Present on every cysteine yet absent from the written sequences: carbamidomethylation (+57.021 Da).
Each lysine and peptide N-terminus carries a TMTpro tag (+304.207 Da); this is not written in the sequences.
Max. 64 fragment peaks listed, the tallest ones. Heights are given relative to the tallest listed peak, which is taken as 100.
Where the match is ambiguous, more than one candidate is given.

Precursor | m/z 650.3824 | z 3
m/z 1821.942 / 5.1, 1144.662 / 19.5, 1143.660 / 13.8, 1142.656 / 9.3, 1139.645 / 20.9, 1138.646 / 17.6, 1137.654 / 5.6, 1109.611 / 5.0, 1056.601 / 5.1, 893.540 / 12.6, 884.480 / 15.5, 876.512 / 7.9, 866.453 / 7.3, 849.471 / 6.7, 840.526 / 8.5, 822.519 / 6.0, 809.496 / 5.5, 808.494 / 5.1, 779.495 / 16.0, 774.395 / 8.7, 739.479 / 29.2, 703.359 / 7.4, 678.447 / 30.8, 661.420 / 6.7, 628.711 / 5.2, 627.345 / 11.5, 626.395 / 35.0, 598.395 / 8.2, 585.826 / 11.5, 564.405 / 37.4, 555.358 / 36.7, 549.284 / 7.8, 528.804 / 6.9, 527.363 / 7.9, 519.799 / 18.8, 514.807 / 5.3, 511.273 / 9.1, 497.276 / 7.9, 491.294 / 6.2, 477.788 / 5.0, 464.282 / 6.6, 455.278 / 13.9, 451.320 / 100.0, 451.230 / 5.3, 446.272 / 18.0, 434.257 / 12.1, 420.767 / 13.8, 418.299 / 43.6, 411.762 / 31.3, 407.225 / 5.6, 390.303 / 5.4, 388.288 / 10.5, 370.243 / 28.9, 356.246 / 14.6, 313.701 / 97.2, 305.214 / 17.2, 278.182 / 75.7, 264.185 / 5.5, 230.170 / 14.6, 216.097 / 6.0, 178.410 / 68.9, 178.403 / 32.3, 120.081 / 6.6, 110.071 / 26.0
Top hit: IHALTSENTNLK
P(correct): 0.99
Elemental formula: C73[13C]14H147N19[15N]4O26; Mass error: +0.8 ppm; Protein: Uveal autoantigen with coiled-coil domains and ankyrin repeats (UACA, Q9BZF9); Residues: 841-852; Taxon: Homo sapiens; Order not fixed by the main ion series: none
Labelled peaks: 451.320: y1 | 564.405: y2 | 678.447: y3 | 779.495: y4 | 893.540: y5 | 1109.611: y7 | 418.299: b1 | 555.358: b2 | 278.182: b2++ | 626.395: b3 | 313.701: b3++ | 739.479: b4 | 370.243: b4++ | 840.526: b5 | 420.767: b5++ | 464.282: b6++ | 1056.601: b7 | 528.804: b7++ | 585.826: b8++ | 661.420: y3-NH3 | 876.512: y5-NH3 | 822.519: b5-H2O | 411.762: b5-H2O++ | 455.278: b6-H2O++ | 519.799: b7-H2O++ | 627.345: b9-H2O++ | 390.303: a1 | 527.363: a2 | 598.395: a3 | 216.097: NT internal | 110.071: imm(H) | 305.214: intact tag

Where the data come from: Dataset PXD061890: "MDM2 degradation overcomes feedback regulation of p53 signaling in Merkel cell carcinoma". The biological source of the sample is Homo sapiens. Peptides were produced with trypsin as the protease. Fragment spectra were generated by HCD and measured on Orbitrap Fusion Lumos.